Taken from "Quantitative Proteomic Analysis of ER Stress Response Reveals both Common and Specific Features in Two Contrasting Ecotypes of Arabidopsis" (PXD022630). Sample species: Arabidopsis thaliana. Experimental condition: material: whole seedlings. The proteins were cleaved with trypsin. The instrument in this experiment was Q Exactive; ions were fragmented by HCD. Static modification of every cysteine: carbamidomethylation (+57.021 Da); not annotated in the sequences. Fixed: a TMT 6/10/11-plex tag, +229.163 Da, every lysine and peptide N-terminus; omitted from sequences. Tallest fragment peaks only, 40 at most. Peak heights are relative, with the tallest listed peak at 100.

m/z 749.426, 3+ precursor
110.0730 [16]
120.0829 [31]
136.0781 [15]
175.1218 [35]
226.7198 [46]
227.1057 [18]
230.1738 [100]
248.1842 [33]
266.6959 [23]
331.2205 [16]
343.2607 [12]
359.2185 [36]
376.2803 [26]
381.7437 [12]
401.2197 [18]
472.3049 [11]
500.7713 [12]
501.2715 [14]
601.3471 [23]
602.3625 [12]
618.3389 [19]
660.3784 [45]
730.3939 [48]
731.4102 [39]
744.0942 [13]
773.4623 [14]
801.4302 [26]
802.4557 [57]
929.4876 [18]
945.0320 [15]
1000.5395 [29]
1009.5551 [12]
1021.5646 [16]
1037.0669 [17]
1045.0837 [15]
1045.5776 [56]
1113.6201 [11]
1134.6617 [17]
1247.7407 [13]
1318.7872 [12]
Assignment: ELEEAQALLEETEKR
Certainty: 0.99
Measured neutral mass: 2245.256 Da; Order not shown by the fragments: L9-E11
Peak identities: y1 = 175.1218; y2 2+ = 266.6959; y3 2+ = 331.2205; y4 2+ = 381.7437; b1 = 359.2185; b2 = 472.3049; b3 = 601.3471; b4 = 730.3939; b5 = 801.4302; b6 = 929.4876; b7 = 1000.5395; b8 = 1113.6201; whole tag = 230.1738